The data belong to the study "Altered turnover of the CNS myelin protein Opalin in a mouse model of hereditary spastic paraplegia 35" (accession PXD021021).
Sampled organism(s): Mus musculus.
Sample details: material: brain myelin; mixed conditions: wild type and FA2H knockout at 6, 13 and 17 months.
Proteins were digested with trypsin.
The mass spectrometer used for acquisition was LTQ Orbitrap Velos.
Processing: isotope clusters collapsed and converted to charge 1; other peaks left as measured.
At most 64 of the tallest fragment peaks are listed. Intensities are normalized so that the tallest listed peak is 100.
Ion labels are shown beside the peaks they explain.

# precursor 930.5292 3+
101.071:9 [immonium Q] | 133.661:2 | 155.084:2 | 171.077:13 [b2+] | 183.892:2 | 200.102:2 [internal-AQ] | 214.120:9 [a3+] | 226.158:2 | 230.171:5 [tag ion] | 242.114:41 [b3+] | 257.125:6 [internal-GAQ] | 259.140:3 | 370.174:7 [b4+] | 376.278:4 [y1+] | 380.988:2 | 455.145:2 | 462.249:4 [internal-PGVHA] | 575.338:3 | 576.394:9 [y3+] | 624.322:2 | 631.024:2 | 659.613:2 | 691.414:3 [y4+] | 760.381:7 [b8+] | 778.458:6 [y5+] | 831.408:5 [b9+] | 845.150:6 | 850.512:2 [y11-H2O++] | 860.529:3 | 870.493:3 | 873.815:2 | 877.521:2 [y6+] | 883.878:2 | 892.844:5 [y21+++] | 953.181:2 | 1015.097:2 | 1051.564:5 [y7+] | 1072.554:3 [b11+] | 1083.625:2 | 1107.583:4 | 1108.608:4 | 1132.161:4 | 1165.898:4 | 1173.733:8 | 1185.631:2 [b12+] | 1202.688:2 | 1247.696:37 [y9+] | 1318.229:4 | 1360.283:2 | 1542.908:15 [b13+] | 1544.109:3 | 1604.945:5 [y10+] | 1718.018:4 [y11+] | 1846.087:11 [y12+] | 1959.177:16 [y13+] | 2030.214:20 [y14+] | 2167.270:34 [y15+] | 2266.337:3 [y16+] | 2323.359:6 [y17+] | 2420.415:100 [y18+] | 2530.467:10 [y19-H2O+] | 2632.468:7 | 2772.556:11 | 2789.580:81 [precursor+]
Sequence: (ac)-AGAQPGVHALQLK(tmt)PVC(pam)VSDSLK(tmt)
Confidence: near certain
PTMs: acetylation on the N-terminus, a TMT 6/10/11-plex tag on K13, propionamide on C16 and a TMT 6/10/11-plex tag on K22
Matched intensity: 83%
Cleavages seen: 19 of 21
Taxon: Mus musculus
Order not fixed by the main ion series: P14-V15, S20-L21